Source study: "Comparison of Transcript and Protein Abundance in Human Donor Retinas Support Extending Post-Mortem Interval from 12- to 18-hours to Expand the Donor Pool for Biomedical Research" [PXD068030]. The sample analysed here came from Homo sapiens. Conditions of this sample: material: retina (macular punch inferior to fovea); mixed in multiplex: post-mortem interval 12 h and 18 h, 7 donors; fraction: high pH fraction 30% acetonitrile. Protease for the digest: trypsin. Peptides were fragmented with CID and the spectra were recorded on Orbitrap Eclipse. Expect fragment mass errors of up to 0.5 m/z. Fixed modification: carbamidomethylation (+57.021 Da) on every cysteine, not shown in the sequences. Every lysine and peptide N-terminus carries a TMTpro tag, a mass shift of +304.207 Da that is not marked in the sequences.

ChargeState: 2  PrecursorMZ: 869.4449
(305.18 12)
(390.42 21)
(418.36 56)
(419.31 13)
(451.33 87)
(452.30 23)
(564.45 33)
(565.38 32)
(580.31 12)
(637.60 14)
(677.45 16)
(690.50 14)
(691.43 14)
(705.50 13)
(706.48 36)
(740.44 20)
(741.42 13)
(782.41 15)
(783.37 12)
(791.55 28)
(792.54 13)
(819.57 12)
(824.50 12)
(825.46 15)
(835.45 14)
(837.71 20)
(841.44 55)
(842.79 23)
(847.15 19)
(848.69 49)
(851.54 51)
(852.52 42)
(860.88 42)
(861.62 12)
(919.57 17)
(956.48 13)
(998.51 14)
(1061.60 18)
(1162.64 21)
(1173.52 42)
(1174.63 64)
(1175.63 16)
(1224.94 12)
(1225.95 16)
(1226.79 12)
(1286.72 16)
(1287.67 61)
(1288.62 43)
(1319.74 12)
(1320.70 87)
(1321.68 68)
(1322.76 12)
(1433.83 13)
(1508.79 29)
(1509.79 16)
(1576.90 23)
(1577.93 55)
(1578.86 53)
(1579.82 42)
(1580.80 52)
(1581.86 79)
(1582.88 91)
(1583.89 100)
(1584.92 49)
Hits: {"IFGCSECEK": "99%"}
Modifications: only the fixed ones; Chemical formula: C62[13C]14H122N14[15N]4O23S2; Calculated mass: 1736.8723 Da; Matched intensity: 31%; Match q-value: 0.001; Species: Homo sapiens; Measured neutral mass: 1736.875 Da; Order taken from the database: G3-C4, S5-E6
Assignments:
(305.18 12) "?"
(390.42 21) "a1"
(418.36 56) "b1"
(419.31 13) "b1 M+1"
(451.33 87) "y1"
(452.30 23) "y1 M+1"
(564.45 33) "?"
(565.38 32) "?"
(580.31 12) "y2"
(637.60 14) "?"
(677.45 16) "?"
(690.50 14) "?"
(691.43 14) "?"
(705.50 13) "?"
(706.48 36) "?"
(740.44 20) "y3"
(741.42 13) "?"
(782.41 15) "b4"
(783.37 12) "?"
(791.55 28) "?"
(792.54 13) "?"
(819.57 12) "?"
(824.50 12) "?"
(825.46 15) "?"
(835.45 14) "?"
(837.71 20) "?"
(841.44 55) "?"
(842.79 23) "?"
(847.15 19) "?"
(848.69 49) "?"
(851.54 51) "?"
(852.52 42) "?"
(860.88 42) "parent-H2O 2+"
(861.62 12) "?"
(919.57 17) "?"
(956.48 13) "y5"
(998.51 14) "b6"
(1061.60 18) "?"
(1162.64 21) "?"
(1173.52 42) "y7"
(1174.63 64) "?"
(1175.63 16) "?"
(1224.94 12) "?"
(1225.95 16) "?"
(1226.79 12) "?"
(1286.72 16) "?"
(1287.67 61) "b8"
(1288.62 43) "b8 M+1"
(1319.74 12) "?"
(1320.70 87) "y8"
(1321.68 68) "y8 M+1"
(1322.76 12) "?"
(1433.83 13) "?"
(1508.79 29) "?"
(1509.79 16) "?"
(1576.90 23) "?"
(1577.93 55) "?"
(1578.86 53) "?"
(1579.82 42) "?"
(1580.80 52) "?"
(1581.86 79) "?"
(1582.88 91) "?"
(1583.89 100) "?"
(1584.92 49) "?"